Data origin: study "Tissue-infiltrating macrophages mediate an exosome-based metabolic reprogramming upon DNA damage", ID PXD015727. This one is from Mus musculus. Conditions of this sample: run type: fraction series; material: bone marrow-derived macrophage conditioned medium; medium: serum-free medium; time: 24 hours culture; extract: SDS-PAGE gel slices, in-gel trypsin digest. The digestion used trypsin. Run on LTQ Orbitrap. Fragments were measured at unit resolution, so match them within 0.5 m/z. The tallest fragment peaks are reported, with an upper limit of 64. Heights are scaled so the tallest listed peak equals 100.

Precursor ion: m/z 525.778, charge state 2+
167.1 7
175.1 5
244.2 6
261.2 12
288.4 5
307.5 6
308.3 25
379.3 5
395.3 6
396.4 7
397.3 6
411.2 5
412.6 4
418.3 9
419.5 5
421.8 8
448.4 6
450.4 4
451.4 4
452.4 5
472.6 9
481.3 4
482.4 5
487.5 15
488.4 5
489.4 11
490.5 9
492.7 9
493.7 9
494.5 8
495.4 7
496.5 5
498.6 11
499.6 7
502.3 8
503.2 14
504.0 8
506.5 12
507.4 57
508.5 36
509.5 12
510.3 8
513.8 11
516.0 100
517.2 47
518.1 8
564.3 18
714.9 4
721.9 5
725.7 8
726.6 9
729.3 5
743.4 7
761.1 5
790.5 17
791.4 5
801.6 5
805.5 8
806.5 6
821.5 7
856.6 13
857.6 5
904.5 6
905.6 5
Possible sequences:
  H[Carbamidomethyl]LQQPENK (0.60)
  [Carbamidomethyl]-HLQQPENK (0.30)
Same sequence; the site is what is uncertain.
From protein: Gasdermin-D (Gsdmd, Q9D8T2); Taxon: Mus musculus
Fragment matches for the first candidate: y2 +NK (261.2) | y4 +PE (487.5) | y6 +QQ (743.4) | y7 +L (856.6) | b2 +H[Carbamidomethyl]L (308.3) | b4 +QQ (564.3) | b6 +PE (790.5) | b7 +N (904.5) | b3-H2O (418.3) | a1 (167.1) | y4 isotope (488.4) | b6 isotope (791.4) | y7 isotope (857.6)